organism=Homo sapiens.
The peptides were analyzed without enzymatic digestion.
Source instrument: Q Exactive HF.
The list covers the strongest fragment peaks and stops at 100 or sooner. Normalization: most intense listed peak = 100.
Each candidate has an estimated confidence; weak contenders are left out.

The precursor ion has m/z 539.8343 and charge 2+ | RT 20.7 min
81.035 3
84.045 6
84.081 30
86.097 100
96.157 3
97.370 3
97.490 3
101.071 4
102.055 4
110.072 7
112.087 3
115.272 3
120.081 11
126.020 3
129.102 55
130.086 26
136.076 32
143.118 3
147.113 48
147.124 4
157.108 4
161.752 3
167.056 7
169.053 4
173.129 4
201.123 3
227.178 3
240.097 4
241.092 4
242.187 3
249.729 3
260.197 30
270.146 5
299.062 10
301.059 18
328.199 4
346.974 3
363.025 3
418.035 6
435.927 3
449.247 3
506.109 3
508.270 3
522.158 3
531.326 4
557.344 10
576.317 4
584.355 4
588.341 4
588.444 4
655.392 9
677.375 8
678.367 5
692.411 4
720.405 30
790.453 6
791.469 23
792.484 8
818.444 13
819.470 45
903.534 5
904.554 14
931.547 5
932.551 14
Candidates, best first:
1. RILSSYVLK	probable
Molecular formula: C50H87N13O13
Theoretical neutral mass: 1077.6546 Da
Bonds covered: 4 of 8
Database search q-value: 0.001
From protein: Inositol 1,4,5-trisphosphate receptor-interacting protein-like 2 (ITPRIPL2, Q3MIP1)
Observed mass: 1077.654 Da
Fragment ions: Imm-K-NH3 84.081; Imm-L/I 86.097; Imm-R-NH3 112.087; y1-H2O 129.102; y1-NH3 130.086; Imm-Y 136.076; y1 147.113; internal LS-CO 173.129; internal LS 201.123; y2-H2O 242.187; y2 260.197; precursor-NH3++ 531.326; b5 557.344; a6 692.411; b6 720.405; y7-H2O 791.469; b7 819.470; y8-H2O 904.554; b8 932.551